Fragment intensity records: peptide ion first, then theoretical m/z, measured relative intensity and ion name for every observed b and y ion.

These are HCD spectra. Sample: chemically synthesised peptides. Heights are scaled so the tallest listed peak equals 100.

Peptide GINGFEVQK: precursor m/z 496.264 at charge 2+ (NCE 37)
147.1128/56 "y1"
171.1128/91 "b2"
275.1714/93 "y2"
285.1557/14 "b3"
325.6790/2 "y5++"
342.1772/6 "b4"
374.2398/100 "y3"
503.2824/72 "y4"
650.3508/30 "y5"
707.3723/70 "y6"
717.3566/12 "b7"
821.4152/83 "y7"

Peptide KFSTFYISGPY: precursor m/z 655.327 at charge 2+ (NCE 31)
182.0812/3 "y1"
276.1707/2 "b2"
279.1339/100 "y2"
336.1554/25 "y3"
363.2027/2 "b3"
423.1874/8 "y4"
464.2504/1 "b4"
536.2715/2 "y5"
611.3188/4 "b5"
699.3348/1 "y6"
774.3821/6 "b6"
887.4662/6 "b7"
974.4982/3 "b8"
1031.5197/8 "b9"

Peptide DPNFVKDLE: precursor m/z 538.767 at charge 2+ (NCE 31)
148.0604/100 "y1"
213.0870/26 "b2"
261.1445/15 "y2"
327.1299/24 "b3"
376.1714/4 "y3"
408.6980/10 "b7++"
432.7267/2 "y7++"
465.2400/4 "b8++"
474.1983/25 "b4"
481.2531/44 "y8++"
504.2664/51 "y4"
573.2667/15 "b5"
603.3348/69 "y5"
701.3617/9 "b6"
750.4033/37 "y6"
816.3887/20 "b7"
864.4462/27 "y7"
929.4727/12 "b8"

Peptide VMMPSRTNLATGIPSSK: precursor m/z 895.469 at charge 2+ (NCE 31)
147.1128/4 "y1"
231.1162/10 "b2"
234.1448/15 "y2"
321.1768/2 "y3"
362.1566/1 "b3"
418.2296/100 "y4"
588.3351/4 "y6"
630.3154/4 "b12++"
689.3828/4 "y7"
714.8939/13 "y14++"
760.4199/1 "y8"
780.4141/5 "y15++"
845.9344/2 "y16++"
1030.5172/2 "b9"
1101.5543/7 "b10"
1202.6021/5 "b11"
1259.6235/17 "b12"
1372.7075/74 "b13"
1428.7805/4 "y14"
1556.7924/2 "b15"

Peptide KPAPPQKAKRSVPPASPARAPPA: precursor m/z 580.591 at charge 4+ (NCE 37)
187.1077/33 "y2"
226.1550/10 "b2"
284.1605/20 "y3"
297.1921/10 "b3"
340.1979/33 "y7++"
368.2330/3 "b10+++"
383.7140/4 "y8++"
394.2449/3 "b4"
462.6174/12 "b13+++"
494.9683/5 "b14+++"
511.2987/5 "y5"
516.2853/12 "y11++"
518.6473/4 "b15+++"
547.6580/3 "b16+++"
582.3358/17 "y6"
610.3550/3 "y18+++"
619.3562/4 "b6"
642.7059/3 "y19+++"
644.8961/9 "b12++"
655.7217/15 "b19+++"
675.0568/18 "y20+++"
679.3886/100 "y7"
693.4224/4 "b13++"
751.4335/4 "y15++"
766.4206/35 "y8"
777.4673/14 "b15++"
786.9521/3 "y16++"
820.9834/6 "b16++"
837.4577/17 "y9"
934.5105/14 "y10"
963.5552/6 "y19++"

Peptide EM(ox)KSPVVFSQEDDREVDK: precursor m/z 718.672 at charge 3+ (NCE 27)
147.1128/11 "y1"
262.1397/9 "y2"
277.0853/9 "b2"
323.6796/5 "y5++"
361.2082/5 "y3"
381.1931/7 "y6++"
405.1802/2 "b3"
492.2122/7 "b4"
567.2571/2 "y9++"
610.7731/5 "y10++"
646.3519/5 "y5"
684.3073/14 "y11++"
733.8416/16 "y12++"
783.3757/5 "y13++"
831.9021/100 "y14++"
875.4182/64 "y15++"
876.4058/27 "y7"
939.4656/45 "y16++"
1004.4518/7 "b17++"
1005.4484/9 "y8"
1133.5070/2 "y9"
1220.5389/7 "y10"
1367.6074/5 "y11"

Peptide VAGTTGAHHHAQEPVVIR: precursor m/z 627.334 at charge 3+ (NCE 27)
171.1128/18 "b2"
175.1190/7 "y1"
228.1343/3 "b3"
524.7985/5 "y9++"
583.3926/15 "y5"
584.7839/6 "b12++"
593.3280/8 "y10++"
649.3052/9 "b13++"
661.8574/10 "y11++"
697.3760/5 "y12++"
725.8867/26 "y13++"
776.4106/36 "y14++"
826.9344/18 "y15++"
840.4938/9 "y7"
855.4451/100 "y16++"
890.9637/36 "y17++"
911.5309/7 "y8"
1048.5898/6 "y9"

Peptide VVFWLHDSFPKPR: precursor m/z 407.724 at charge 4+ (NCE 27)
175.1190/1 "y1"
199.1441/5 "b2"
249.1634/100 "y4++"
272.1717/8 "y2"
328.5068/2 "y8+++"
366.2136/4 "y6++"
400.2667/2 "y3"
423.7271/3 "y7++"
428.2279/6 "y10+++"
477.2507/20 "y11+++"
492.2565/39 "y8++"
492.7505/19 "b8++"
497.3195/18 "y4"
510.2735/2 "y12+++"
548.7985/38 "y9++"
641.8382/23 "y10++"
644.3879/2 "y5"
715.3724/7 "y11++"
731.4199/6 "y6"
846.4468/10 "y7"
983.5057/2 "y8"
984.4938/1 "b8"

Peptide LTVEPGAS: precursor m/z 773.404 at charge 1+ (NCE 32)
177.0870/2 "y2"
215.1390/7 "b2"
234.1084/3 "y3"
314.2074/2 "b3"
331.1612/100 "y4"
443.2500/6 "b4"
460.2038/4 "y5"
668.3614/2 "b7"

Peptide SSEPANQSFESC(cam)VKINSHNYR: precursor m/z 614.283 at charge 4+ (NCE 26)
175.0713/9 "b2"
175.1190/1 "y1"
304.1139/4 "b3"
401.1667/1 "b4"
452.2252/3 "y3"
459.8946/4 "y11+++"
502.9088/3 "y12+++"
516.2727/5 "y8++"
551.9316/4 "y13+++"
565.8069/3 "y9++"
580.9423/8 "y14+++"
589.2841/1 "y4"
623.6285/3 "y15+++"
645.8222/5 "y10++"
661.6428/5 "y16+++"
676.3162/2 "y5"
685.3218/4 "y17+++"
689.3383/14 "y11++"
706.3166/2 "b19+++"
717.6727/100 "y18+++"
753.8596/13 "y12++"
760.6869/2 "y19+++"
790.3591/4 "y6"
827.3937/12 "y13++"
870.9097/17 "y14++"
903.4431/4 "y7"
934.9390/4 "y15++"
991.9605/8 "y16++"
1027.4790/4 "y17++"
1031.5381/2 "y8"

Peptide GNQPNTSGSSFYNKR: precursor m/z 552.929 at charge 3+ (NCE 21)
172.0717/7 "b2"
300.1302/10 "b3"
479.7407/7 "y8++"
523.2567/3 "y9++"
573.7805/2 "y10++"
630.8020/4 "y11++"
679.3284/100 "y12++"
743.3577/10 "y13++"

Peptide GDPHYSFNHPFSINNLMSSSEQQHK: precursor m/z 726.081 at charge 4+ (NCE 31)
147.1128/8 "y1"
173.0557/2 "b2"
270.1085/1 "b3"
284.1717/20 "y2"
335.1694/1 "y5++"
378.6854/6 "y6++"
407.1674/10 "b4"
412.2303/4 "y3"
422.2014/8 "y7++"
465.7174/17 "y8++"
528.2201/5 "b9++"
531.2377/10 "y9++"
540.2889/10 "y4"
570.2307/9 "b5"
576.5902/3 "b15+++"
576.7465/1 "b10++"
614.2849/3 "b16+++"
616.2966/4 "y16+++"
650.2807/7 "b11++"
669.3315/11 "y5"
693.7968/21 "b12++"
701.8226/2 "y12++"
750.3387/13 "b13++"
756.3635/30 "y6"
758.3646/4 "y13++"
801.8807/4 "y14++"
807.3602/44 "b14++"
832.3851/4 "y21+++"
843.3955/33 "y7"
864.3817/73 "b15++"
875.4149/2 "y15++"
918.3741/6 "b8"
920.9237/20 "b16++"
923.9412/7 "y16++"
930.4276/100 "y8"
986.4440/2 "b17++"
1055.4330/10 "b9"
1061.4680/51 "y9"
1174.5521/2 "y10"
1288.5950/1 "y11"
1299.5542/2 "b11"

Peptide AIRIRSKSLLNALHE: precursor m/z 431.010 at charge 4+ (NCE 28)
148.0604/22 "y1"
235.1239/6 "y4++"
285.1194/100 "y2"
292.1454/6 "y5++"
304.8628/3 "b8+++"
342.5575/14 "b9+++"
348.6874/6 "y6++"
380.2521/19 "b10+++"
398.2034/39 "y3"
413.2745/11 "b7++"
418.2664/11 "b11+++"
441.9455/8 "b12+++"
456.7905/17 "b8++"
469.2405/58 "y4"
513.3326/78 "b9++"
525.3265/8 "b14+++"
569.8746/39 "b10++"
583.2834/72 "y5"
626.8961/14 "b11++"
662.4146/17 "b12++"
696.3675/6 "y6"
718.9567/17 "b13++"

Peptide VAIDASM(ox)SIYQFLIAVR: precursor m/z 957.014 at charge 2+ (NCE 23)
171.1128/7 "b2"
175.1190/39 "y1"
274.1874/20 "y2"
284.1969/5 "b3"
345.2245/100 "y3"
399.2238/9 "b4"
458.3085/40 "y4"
470.2609/12 "b5"
557.2930/5 "b6"
571.3926/21 "y5"
704.3284/11 "b7"
718.4610/20 "y6"
757.9054/2 "y13++"
791.3604/8 "b8"
815.4189/8 "y14++"
846.5196/19 "y7"
871.9609/16 "y15++"
904.4445/15 "b9"
907.4795/2 "y16++"
1009.5829/56 "y8"
1067.5078/5 "b10"
1122.6670/10 "y9"
1195.5664/8 "b11"
1209.6990/23 "y10"
1342.6348/6 "b12"
1356.7344/9 "y11"
1443.7665/15 "y12"
1455.7189/8 "b13"
1568.8029/12 "b14"
1629.8304/2 "y14"
1639.8400/2 "b15"
1738.9084/4 "b16"